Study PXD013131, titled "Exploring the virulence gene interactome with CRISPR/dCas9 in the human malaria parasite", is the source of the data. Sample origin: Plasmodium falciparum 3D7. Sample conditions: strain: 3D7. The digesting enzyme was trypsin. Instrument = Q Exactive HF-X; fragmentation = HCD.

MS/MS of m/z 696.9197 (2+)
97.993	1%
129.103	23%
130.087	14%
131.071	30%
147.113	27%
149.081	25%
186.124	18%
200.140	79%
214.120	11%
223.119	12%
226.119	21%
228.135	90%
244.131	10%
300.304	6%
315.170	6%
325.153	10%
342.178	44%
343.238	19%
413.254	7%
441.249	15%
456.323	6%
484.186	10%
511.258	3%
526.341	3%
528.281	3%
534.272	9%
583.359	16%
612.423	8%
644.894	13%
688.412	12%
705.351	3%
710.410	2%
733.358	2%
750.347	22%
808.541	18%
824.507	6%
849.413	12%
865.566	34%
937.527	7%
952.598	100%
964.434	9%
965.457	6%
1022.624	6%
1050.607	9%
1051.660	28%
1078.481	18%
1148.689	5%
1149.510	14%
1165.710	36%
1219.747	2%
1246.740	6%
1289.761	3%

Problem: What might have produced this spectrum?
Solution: {"NLNVSGPVRLPVK": "firm"}

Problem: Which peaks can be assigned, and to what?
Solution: 147.11 = y1 +K | 343.24 = y3 +PV | 456.32 = y4 +L | 612.42 = y5 +R | 808.54 = y7 +PV | 865.57 = y8 +G | 952.60 = y9 +S | 1051.66 = y10 +V | 526.34 = y10^2+ | 1165.71 = y11 +N | 583.36 = y11^2+ | 228.14 = b2 +NL | 342.18 = b3 +N | 441.25 = b4 +V | 528.28 = b5 +S | 937.53 = b9 | 1050.61 = b10 +L | 1246.74 = b12 +PV | 129.10 = y1-H2O | 130.09 = y1-NH3 | 1148.69 = y11-NH3 | 325.15 = b3-NH3 | 511.26 = b5-NH3 | 200.14 = a2 | 413.25 = a4 | 688.41 = parent-NH3^2+ | 186.12 = internal-NV-CO | 214.12 = internal-NV | 226.12 = internal-VSG-H2O | 244.13 = internal-VSG

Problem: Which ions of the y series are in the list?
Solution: y1, y3, y4, y5, y7, y8, y9, y10 and y11.

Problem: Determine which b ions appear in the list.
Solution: b2, b3, b4, b5, b9, b10 and b12.